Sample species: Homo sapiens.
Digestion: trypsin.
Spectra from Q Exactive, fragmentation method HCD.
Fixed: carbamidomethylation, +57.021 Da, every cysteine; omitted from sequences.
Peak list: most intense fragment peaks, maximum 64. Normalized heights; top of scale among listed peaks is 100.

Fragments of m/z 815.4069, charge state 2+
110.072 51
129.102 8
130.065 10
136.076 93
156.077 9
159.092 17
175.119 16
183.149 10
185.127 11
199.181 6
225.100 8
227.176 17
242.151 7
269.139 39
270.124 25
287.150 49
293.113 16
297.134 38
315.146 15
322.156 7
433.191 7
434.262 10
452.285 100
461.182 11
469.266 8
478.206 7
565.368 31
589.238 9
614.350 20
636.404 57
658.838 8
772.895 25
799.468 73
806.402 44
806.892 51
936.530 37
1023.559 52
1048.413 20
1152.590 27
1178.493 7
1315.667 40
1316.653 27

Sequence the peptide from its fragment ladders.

Neutral mass 1628.799 Da (precursor m/z 815.4069, 2+).

We read the y series from the C-terminus, starting from water plus a proton (19.018):
y1 185.127: +166.109 = R(+10.01)
y2 242.151: +57.024 = G
y4 452.285: +210.134 = perhaps L/I + P (order unknown)
y5 565.368: +113.083 = L/I
y6 636.404: +71.036 = A
y7 799.468: +163.064 = Y
y8 936.530: +137.062 = H
y9 1023.559: +87.029 = S
y10 1152.590: +129.031 = E
y11 1315.667: +163.077 = Y
From the last y ion up to MH+: 314.14 = perhaps Q + W (order unknown)

b series | from N-terminus | start H+ (1.007):
b2 315.146: +314.139 = perhaps Q + W (order unknown)
b3 478.206: +163.060 = Y

Sequence with mass gaps: (314.139 Da)YESHYAL(210.134 Da)GR(+10.01). I and L are not distinguished.

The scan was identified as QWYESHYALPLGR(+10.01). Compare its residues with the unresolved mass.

Gap 314.139 -> QW (314.138)
Gap 210.134 -> PL (210.137)
Whole peptide: calculated 1628.797 Da, measured 1628.799.

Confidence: 0.99
Fragment assignments:
- y4, 452.285
- imm(Y), 136.076
- y7, 799.468
- y6, 636.404
- y9, 1023.559
- imm(H), 110.072
- parent-NH3++, 806.892
- a2, 287.150
- parent-H2O++, 806.402
- y11, 1315.667
- b2-H2O, 297.134
- y8, 936.530
- y5, 565.368
- y10, 1152.590
- b8-NH3, 1048.413
- imm(W), 159.092
- int YE, 293.113
- b2, 315.146
- y1, 185.127
- b3-NH3, 461.182
- b4-H2O, 589.238
- y2, 242.151
- b3, 478.206